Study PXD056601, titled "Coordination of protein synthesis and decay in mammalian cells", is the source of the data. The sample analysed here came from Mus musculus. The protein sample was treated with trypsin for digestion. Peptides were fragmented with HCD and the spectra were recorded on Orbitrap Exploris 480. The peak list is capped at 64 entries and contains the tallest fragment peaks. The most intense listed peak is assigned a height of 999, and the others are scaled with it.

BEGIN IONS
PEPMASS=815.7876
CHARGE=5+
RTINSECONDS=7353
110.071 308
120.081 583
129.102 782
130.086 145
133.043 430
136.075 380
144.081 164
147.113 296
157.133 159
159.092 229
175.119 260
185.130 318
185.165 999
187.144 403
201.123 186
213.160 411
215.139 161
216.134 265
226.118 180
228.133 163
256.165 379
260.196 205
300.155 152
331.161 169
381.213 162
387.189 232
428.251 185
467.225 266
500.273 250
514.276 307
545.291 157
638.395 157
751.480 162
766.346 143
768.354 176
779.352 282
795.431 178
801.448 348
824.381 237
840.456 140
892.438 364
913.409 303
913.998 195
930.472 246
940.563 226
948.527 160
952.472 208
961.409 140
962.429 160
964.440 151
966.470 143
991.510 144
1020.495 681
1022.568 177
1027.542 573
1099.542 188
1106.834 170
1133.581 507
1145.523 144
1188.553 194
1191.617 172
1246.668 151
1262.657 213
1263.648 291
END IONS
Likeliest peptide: LVTISKDPYEAC(+57.02)DGAHALVIC(+57.02)TEWDMFKELDYER, 0.90
Chemical formula: C180H272N44O58S3 | Precursor error: +4.1 ppm | Share of listed intensity explained: 30% | Backbone bonds with an ion: 9 of 33 | Protein: UDP-glucose 6-dehydrogenase (Ugdh, O70475) | Taxon: Mus musculus | Neutral mass: 4073.902 Da
Peak annotations:
y1 175.119
y3 467.225
y6 824.381
y7 952.472
y8 1099.542
y11²⁺ 766.346
y14²⁺ 961.409
y27³⁺ 1106.834
b2 213.160
a2 185.165
internal SKD 331.161
Imm-H 110.071
Imm-F 120.081
Imm-C(cam) 133.043
Imm-Y 136.075
Imm-W 159.092